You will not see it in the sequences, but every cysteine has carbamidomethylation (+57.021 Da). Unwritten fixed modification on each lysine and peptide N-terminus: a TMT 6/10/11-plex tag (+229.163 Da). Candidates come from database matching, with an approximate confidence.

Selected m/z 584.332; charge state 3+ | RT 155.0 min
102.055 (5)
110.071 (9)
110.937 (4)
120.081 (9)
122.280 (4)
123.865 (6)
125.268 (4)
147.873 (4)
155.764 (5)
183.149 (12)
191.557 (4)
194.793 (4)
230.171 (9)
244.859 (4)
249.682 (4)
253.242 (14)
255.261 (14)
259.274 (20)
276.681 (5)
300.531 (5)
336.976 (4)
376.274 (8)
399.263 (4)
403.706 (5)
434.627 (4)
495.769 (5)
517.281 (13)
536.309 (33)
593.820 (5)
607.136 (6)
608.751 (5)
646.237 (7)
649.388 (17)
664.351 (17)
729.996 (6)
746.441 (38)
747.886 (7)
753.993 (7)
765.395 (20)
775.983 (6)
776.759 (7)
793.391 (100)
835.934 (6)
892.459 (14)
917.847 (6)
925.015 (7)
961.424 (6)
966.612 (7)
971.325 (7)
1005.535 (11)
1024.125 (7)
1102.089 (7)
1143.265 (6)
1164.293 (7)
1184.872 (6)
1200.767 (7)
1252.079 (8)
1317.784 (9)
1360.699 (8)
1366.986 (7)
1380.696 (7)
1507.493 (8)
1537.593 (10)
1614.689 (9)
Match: SAEFEVLPICK (secure)
Modifications: only the fixed ones
Molecular formula: C74[13C]8H133N15[15N]2O22S
Share of listed intensity explained: 46%
Bonds covered: 8 of 10
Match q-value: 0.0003
Order not shown by the fragments: S1-E3
Ion assignments: 793.391 is b5, 746.441 is y4, 536.309 is y2, 765.395 is a5, 664.351 is b4, 649.388 is y3, 892.459 is b6, 517.281 is b3, 1005.535 is b7, 230.171 is tag ion, 120.081 is imm(F), 376.274 is y1, 102.055 is imm(E)

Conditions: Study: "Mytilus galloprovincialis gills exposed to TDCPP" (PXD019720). Biological source: Mytilus galloprovincialis. Recorded for this sample: run type: fraction series; material: gills; mixed conditions: control, solvent control (acetone) and TDCPP 10 µg/L at 7 and 28 days; extract: high pH reversed-phase peptide fraction; fraction: fraction 5. Proteolytic enzyme: trypsin. Analysis was carried out on LTQ Orbitrap Elite.